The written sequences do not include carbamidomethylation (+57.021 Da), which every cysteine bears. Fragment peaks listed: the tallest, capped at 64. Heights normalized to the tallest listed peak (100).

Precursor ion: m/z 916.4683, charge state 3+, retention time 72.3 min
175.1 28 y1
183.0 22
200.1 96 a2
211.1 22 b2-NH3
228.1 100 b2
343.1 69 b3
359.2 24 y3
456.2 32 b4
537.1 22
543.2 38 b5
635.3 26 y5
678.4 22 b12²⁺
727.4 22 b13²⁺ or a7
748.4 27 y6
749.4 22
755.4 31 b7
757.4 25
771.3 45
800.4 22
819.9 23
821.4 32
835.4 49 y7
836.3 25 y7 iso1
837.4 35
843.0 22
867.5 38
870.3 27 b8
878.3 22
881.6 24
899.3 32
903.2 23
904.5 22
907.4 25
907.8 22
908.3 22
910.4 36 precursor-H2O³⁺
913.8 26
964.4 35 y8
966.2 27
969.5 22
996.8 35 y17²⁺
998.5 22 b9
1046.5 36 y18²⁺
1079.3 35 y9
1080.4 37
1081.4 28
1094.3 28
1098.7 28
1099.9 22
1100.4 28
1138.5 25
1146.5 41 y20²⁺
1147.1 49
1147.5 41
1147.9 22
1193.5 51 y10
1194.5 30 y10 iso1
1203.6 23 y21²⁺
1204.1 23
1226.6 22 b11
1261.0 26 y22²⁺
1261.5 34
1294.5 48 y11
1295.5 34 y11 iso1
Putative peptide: NLDLSIVDKVEQVTNDESIEM[+15.9949]ALR
ID confidence: secure, 99%
Other candidates: none
Precursor mass error: +4.9 ppm
Neutral mass: 2746.383 Da
Stretches of unproven order: N1-L2, V10-E11, E20-M21, A22-L23

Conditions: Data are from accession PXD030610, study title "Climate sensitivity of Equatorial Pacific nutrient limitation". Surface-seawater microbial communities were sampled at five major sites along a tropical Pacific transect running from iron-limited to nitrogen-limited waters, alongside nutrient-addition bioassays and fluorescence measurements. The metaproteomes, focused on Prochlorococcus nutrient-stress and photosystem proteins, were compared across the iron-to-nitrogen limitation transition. Conditions of this sample: organism: marine plankton community; material: filtered near-surface seawater particles. Cleaved with trypsin. Which instrument? Orbitrap Fusion. Fragment m/z values are accurate only to about 0.5.